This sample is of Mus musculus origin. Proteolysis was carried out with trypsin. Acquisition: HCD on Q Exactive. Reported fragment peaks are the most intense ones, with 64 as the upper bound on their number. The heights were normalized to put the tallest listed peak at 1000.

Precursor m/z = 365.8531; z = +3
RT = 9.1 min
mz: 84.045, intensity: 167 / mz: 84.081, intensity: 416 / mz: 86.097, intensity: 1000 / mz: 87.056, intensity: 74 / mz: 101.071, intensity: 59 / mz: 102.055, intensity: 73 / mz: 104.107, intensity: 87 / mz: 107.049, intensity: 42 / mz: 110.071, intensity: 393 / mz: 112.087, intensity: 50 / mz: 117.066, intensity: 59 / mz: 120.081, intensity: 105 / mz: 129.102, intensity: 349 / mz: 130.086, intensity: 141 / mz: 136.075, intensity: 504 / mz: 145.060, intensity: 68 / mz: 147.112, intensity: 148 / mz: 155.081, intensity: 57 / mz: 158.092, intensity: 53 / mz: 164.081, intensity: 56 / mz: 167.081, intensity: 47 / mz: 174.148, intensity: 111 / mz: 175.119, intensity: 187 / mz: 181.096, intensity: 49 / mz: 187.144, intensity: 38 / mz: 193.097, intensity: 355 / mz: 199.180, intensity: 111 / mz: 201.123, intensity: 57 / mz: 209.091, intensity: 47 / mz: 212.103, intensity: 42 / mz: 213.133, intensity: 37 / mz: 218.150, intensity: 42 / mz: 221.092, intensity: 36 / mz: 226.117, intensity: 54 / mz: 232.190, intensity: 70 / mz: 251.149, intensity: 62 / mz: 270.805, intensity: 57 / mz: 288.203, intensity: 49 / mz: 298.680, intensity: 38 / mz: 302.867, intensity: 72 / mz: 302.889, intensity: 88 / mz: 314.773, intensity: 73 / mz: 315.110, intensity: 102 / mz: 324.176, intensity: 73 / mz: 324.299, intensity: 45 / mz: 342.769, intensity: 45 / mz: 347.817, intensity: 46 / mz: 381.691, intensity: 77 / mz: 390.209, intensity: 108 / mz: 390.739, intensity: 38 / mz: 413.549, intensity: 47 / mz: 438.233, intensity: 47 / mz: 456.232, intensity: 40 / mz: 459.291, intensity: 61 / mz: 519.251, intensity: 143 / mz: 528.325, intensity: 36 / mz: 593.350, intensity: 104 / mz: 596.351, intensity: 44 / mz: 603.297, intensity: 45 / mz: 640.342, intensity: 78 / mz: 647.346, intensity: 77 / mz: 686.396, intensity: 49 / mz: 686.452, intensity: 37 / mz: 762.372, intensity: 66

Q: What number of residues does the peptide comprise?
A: Peptide length = 9 residues.

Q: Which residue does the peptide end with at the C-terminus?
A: Residue: arginine (R).

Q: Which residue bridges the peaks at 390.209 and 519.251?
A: Peak-to-peak difference 129.042; matches glutamate (E), residue mass 129.043.

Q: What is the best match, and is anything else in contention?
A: {"GYLDKETNR": 0.99}

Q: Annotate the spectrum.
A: 175.119 [y1] | 390.209 [y3] | 519.251 [y4] | 647.346 [y5] | 324.176 [y5 2+] | 762.372 [y6] | 381.691 [y6 2+] | 438.233 [y7 2+] | 221.092 [b2] | 158.092 [y1-NH3] | 193.097 [a2] | 84.045 [E-H2O immonium] | 84.081 [K-NH3 immonium] | 86.097 [L/I immonium] | 87.056 [N immonium] | 102.055 [E immonium] | 112.087 [R-NH3 immonium] | 136.075 [Y immonium]

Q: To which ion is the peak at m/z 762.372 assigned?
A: The peak at m/z 762.372 is assigned to y6, which represents the last 6 residues (DKETNR), charge 1+.